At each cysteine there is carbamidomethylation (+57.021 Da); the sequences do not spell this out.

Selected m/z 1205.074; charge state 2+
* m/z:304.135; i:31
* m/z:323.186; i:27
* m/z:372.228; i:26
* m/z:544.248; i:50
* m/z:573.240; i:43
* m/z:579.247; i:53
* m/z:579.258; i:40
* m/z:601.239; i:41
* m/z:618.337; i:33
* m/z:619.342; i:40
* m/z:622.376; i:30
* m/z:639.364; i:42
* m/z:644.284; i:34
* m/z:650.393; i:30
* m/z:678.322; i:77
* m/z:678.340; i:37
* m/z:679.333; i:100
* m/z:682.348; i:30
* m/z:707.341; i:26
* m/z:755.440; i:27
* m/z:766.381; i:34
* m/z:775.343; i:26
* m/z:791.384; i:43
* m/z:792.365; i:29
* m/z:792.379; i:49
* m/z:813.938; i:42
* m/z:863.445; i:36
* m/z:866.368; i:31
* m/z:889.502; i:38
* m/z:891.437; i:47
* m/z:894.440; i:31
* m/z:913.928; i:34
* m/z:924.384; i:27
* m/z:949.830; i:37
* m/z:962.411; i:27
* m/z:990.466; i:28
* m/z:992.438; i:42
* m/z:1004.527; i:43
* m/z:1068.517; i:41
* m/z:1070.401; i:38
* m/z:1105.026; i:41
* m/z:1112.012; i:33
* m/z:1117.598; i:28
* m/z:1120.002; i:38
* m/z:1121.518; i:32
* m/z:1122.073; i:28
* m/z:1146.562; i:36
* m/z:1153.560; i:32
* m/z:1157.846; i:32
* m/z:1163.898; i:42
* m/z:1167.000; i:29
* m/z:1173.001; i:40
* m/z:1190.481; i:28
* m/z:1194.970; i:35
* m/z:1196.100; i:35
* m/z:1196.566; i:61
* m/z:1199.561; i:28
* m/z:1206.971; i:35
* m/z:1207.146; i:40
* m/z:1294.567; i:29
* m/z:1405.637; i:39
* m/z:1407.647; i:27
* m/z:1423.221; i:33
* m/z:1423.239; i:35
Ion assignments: b5 = 579.258; y5 = 618.337; b6 = 678.322; b7-NH3 = 775.343; b7 = 792.365; a8 = 863.445; b8 = 891.437; b9 = 1004.527; b10 = 1117.598; parent-NH3++ = 1196.566; y12 = 1405.637
Assignment: VAFCTVNVILTDDNDNAPQFR 90%
Elemental formula: C104H161N29O35S | Intensity explained: 19% | Bonds covered: 7 of 20 | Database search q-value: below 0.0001 | Source protein: Protocadherin Fat 1 (FAT1, Q14517) | Organism: Homo sapiens | Neutral mass: 2408.133 Da | Residues whose order the peaks leave open: V1-T5, T11-N16, A17-R21

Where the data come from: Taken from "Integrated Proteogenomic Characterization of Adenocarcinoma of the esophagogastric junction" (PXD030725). Species of origin: Homo sapiens. The sample: material: esophagogastric junction tissue. Digestion of the proteins employed trypsin. Spectrometer: autoflex.